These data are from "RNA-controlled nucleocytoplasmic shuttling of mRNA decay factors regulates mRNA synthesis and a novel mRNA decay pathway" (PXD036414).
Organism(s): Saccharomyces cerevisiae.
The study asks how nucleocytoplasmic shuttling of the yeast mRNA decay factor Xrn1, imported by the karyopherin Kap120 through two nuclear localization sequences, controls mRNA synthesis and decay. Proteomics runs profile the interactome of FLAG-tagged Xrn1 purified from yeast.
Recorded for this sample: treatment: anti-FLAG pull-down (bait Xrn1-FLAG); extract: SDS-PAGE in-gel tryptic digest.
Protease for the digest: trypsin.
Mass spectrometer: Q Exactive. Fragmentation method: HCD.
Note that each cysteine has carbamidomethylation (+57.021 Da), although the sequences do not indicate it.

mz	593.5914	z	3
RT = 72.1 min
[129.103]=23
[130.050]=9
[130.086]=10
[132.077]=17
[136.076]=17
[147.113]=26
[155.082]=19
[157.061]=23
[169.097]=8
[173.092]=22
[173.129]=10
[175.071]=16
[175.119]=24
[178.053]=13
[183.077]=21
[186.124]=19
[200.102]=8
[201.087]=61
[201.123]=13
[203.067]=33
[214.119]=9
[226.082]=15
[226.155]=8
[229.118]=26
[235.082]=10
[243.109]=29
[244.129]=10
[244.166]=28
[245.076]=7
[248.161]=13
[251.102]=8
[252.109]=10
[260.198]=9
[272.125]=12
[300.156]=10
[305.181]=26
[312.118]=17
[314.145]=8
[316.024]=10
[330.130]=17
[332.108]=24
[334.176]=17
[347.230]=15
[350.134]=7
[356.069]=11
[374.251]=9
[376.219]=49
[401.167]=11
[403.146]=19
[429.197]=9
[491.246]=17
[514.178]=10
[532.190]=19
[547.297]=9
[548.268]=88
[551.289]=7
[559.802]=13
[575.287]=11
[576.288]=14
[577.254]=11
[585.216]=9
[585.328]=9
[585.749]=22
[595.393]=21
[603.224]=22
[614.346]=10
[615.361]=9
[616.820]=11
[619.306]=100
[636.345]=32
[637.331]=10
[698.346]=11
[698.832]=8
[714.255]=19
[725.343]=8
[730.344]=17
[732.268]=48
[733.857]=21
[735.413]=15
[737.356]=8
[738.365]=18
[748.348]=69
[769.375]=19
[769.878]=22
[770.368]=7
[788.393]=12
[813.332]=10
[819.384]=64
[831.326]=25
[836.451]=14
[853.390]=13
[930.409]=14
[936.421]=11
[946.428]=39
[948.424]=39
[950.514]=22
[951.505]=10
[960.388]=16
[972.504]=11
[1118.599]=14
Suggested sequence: SDEAEAEVEAEAGDAGTK (99%)
PTMs: none; Chemical formula: C70H111N19O35; Theoretical neutral mass: 1777.7490 Da; Error: +1.9 ppm; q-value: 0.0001; Protein: Eukaryotic initiation factor 4F subunit p150 (TIF4631, P39935); Position in protein: 373-390; Protein's organism: Saccharomyces cerevisiae; Residues the ladder does not order: S1-D2
Labelled peaks: y1-H2O at 129.103, y1-NH3 at 130.086, y1 at 147.113, int(EA-CO) at 173.092, a2 at 175.071, int(EA-H2O) at 183.077, int(EA) at 201.087, int(EV-CO) at 201.123, b2 at 203.067, int(EV) at 229.118, int(DE) at 245.076, y2 at 248.161, int(AEA) at 272.125, int(AEV) at 300.156, y3 at 305.181, int(EAE-H2O) at 312.118, int(EAE) at 330.130, b3 at 332.108, y4 at 376.219, int(EAEA) at 401.167, b4 at 403.146, int(EAEV) at 429.197, y5 at 491.246, b5-H2O at 514.178, b5 at 532.190, y6 at 548.268, b6-H2O at 585.216, b6 at 603.224, y7 at 619.306, b7-H2O at 714.255, y8-H2O at 730.344, b7 at 732.268, y8 at 748.348, b8-H2O at 813.332, y9 at 819.384, y10-H2O at 930.409, y10 at 948.424, b9 at 960.388